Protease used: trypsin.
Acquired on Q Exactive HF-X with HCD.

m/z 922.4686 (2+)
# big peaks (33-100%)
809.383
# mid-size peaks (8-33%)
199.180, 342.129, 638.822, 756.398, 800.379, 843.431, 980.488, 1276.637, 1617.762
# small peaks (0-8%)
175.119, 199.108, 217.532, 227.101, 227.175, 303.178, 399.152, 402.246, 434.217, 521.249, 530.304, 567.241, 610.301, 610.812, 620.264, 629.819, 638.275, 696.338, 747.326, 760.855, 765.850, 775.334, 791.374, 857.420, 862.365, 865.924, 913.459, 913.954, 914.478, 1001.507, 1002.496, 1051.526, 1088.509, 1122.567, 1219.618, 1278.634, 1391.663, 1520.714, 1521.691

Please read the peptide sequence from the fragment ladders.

Precursor m/z 922.4686 at 2+ works out to 1842.923 Da neutral mass.

y ions in order from the C-terminus, measured from water plus a proton (19.018):
y1 175.119: +156.101 = R
y2 303.178: +128.059 = Q
y3 402.246: +99.068 = V
y4 530.304: +128.058 = Q
y6 756.398: +226.094 = tentatively E + P, order unknown
y7 843.431: +87.033 = S
y8 980.488: +137.057 = H
y9 1051.526: +71.038 = A
y10 1122.567: +71.041 = A
y11 1219.618: +97.051 = P
y12 1276.637: +57.019 = G
y13 1391.663: +115.026 = D
y14 1520.714: +129.051 = E
y15 1617.762: +97.048 = P
Final y -> MH+: 226.17 = possibly L/I + L/I

b ions, from the N-terminus, starting at a proton (1.007):
b2 227.175: +226.168 = possibly L/I + L/I
b? 1001.507: +774.332 = a stretch that the mass alone does not identify

Sequence with mass gaps: [gap 226.168]PEDGPAAHS[gap 226.094]QVQR.

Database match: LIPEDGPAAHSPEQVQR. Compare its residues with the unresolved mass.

LI accounts for the 226.168 gap (calc. 226.168).
PE accounts for the 226.094 gap (calc. 226.095).
The whole peptide comes to 1842.922 Da, against 1842.923 measured.

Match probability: 99%
Explained peaks: 175.119: y1 | 199.108: PE-CO internal | 199.180: a2 | 227.101: PE internal | 227.175: b2 | 303.178: y2 | 342.129: PED internal | 399.152: PEDG internal | 402.246: y3 | 530.304: y4 | 567.241: PEDGPA internal | 629.819: y12-H2O²⁺ | 638.822: y12²⁺ | 696.338: y13²⁺ | 756.398: y6 | 760.855: y14²⁺ | 800.379: y15-H2O²⁺ | 809.383: y15²⁺ | 843.431: y7 | 857.420: y16-NH3²⁺ | 865.924: y16²⁺ | 913.459: parent-H2O²⁺ | 913.954: parent-NH3²⁺ | 980.488: y8 | 1001.507: b10 | 1051.526: y9 | 1122.567: y10 | 1219.618: y11 | 1276.637: y12 | 1391.663: y13 | 1520.714: y14 | 1617.762: y15